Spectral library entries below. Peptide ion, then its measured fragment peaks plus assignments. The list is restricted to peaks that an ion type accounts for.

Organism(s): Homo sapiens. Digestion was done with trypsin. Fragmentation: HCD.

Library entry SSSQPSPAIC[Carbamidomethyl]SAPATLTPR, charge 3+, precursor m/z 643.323
101.071 42 "immonium Q"; 133.043 51 "immonium C(cam)"; 175.071 46 "b2"; 175.119 35 "y1"; 244.092 116 "b3-H2O"; 372.150 101 "b4-H2O"; 378.223 182 "y7++"; 390.161 132 "b4"; 466.264 39 "int. PSPAI"; 587.350 133 "y5";
626.295 38 "int. PSPAIC[Carbamidomethyl]"; 658.387 54 "y6"; 677.859 38 "y13++"; 742.335 125 "b8"; 755.440 1000 "y7"; 769.901 42 "y15++"; 770.404 51 "y15++ 13C"; 826.476 58 "y8"; 855.419 54 "b9"; 913.508 49 "y9";
1073.536 110 "y10"; 1173.513 36 "b12"
Certainty: 0.99

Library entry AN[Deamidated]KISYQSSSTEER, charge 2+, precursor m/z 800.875
175.119 196 "y1"; 244.129 405 "int. N[Deamidated]K"; 297.155 131 "b3-H2O"; 304.161 205 "y2"; 315.166 385 "b3"; 400.257 105 "a4"; 428.251 452 "b4"; 707.848 276 "y12++"; 791.869 425 "p-H2O++"; 795.349 401 "y7";
923.408 287 "y8"; 1086.472 313 "y9"; 1173.503 1000 "y10"; 1286.585 521 "y11"
Certainty: 0.99